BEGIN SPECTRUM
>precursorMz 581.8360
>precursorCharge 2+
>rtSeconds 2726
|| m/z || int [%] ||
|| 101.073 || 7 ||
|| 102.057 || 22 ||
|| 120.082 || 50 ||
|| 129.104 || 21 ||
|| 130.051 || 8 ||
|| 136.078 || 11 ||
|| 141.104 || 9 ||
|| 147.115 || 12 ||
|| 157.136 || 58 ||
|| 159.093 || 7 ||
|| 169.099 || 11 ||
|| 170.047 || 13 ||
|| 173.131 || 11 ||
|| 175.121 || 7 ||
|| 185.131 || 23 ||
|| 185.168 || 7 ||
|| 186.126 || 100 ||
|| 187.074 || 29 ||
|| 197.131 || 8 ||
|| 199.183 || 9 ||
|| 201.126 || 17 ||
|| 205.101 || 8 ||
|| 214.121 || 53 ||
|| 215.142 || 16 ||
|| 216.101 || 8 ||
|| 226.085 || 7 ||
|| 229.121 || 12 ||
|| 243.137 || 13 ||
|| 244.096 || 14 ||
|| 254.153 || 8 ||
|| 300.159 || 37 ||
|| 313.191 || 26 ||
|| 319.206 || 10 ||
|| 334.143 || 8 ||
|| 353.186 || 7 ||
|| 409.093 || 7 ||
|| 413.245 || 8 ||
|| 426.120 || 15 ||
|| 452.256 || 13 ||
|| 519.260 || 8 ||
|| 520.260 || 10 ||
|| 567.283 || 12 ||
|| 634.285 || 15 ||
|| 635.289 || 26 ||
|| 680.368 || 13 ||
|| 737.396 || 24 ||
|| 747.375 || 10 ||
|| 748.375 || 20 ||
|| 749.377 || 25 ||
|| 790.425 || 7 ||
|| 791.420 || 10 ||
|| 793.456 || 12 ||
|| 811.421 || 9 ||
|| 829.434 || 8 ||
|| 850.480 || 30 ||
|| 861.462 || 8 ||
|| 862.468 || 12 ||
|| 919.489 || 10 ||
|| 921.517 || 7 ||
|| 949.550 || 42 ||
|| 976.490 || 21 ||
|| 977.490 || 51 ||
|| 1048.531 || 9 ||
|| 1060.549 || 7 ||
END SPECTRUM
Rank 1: NVVLSTMVATK, very likely
Chemical formula: C50H91N13O16S; Monoisotopic mass: 1161.6427 Da; Mass error: +12.6 ppm; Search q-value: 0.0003; Precursor neutral mass: 1161.657 Da; Order taken from the database: N1-V2, S5-T10
Fragment matches:
186.13 a2
214.12 b2
949.55 y9
850.48 y8
313.19 b3
737.40 y7
129.10 y1-H2O
147.12 y1
Probably co-isolated: AIDLIDEAGSR [z=2] - y1 175.12, b2 185.13, b3 300.16, b4 413.25, y5 519.26, y6 634.29, y7 747.38

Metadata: The sample: material: bacterial cells; medium: meat simulation medium; time: exponential growth phase. The digesting enzyme was trypsin. The fragmentation method was HCD, and the measurements were made on Q Exactive HF-X.